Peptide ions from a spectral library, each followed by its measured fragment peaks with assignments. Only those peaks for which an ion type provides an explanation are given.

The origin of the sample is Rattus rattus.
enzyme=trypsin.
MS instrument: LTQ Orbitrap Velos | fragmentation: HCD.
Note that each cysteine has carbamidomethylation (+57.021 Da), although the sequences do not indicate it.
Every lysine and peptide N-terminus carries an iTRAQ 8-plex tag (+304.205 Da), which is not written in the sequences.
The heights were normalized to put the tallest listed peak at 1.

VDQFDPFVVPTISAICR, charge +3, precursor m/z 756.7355
171.11  0.19 internal-PT-CO
175.12  0.24 y1
181.10  0.21 internal-PT-H2O
199.11  0.23 internal-PT
217.13  0.33 internal-PF-CO
244.09  0.09 internal-DQ
245.13  0.23 internal-PF
263.10  0.07 internal-FD
305.21  0.12 tag ion
318.12  0.22 y2-NH3
335.15  0.08 y2
344.20  0.07 internal-PFV
376.28  0.09 a1
404.28  0.58 b1
470.26  0.09 internal-PTISA
519.31  0.59 b2
606.30  0.30 y5
647.36  0.43 b3
719.39  0.22 y6
766.44  0.07 a4
794.43  0.16 b4
820.43  0.21 y7
891.45  0.06 b5-H2O
899.48  0.08 y8-H2O
909.46  1.00 b5
917.49  0.76 y8
1006.51  0.07 b6
1016.55  0.11 y9
1153.58  0.09 b7
Conf.: firm, 99%